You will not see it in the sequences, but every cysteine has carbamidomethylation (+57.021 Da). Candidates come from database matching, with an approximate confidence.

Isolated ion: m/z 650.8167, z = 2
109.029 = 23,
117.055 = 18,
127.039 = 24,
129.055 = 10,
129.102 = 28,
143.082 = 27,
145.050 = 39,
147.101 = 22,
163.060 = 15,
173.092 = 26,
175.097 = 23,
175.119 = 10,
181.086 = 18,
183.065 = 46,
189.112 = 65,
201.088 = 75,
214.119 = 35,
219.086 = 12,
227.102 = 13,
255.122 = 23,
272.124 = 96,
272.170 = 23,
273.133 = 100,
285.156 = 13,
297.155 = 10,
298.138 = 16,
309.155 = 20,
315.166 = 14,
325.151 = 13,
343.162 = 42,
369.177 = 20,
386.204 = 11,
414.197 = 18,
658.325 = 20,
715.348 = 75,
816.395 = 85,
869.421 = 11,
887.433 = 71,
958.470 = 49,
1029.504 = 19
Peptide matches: {"AEAAAATGGGNSAPR": "99%"}
Modified residues: none
Molecular formula: C51H85N19O21
Precursor mass error: +1.6 ppm
Cleavages seen: 9 of 14
Measured neutral mass: 1299.619 Da
Order not fixed by the main ion series: A1-E2, G9-A13
What each peak is: 175.119 -> y1 | 272.170 -> y2 | 658.325 -> y7 | 715.348 -> y8 | 816.395 -> y9 | 887.433 -> y10 | 958.470 -> y11 | 1029.504 -> y12 | 201.088 -> b2 | 272.124 -> b3 | 343.162 -> b4 | 414.197 -> b5 | 869.421 -> y10-H2O | 325.151 -> b4-H2O | 173.092 -> a2 | 315.166 -> a4 | 386.204 -> a5 | 143.082 -> int(AA) | 214.119 -> int(AAA) | 285.156 -> int(AAAA)

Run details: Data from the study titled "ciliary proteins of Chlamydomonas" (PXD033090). Sample source (organism): Chlamydomonas reinhardtii. Sample conditions: strain: 21gr (CC-1690, mt+); genotype: wild type; material: cilia. Proteins were digested with trypsin. Recorded with HCD fragmentation (instrument: Q Exactive HF).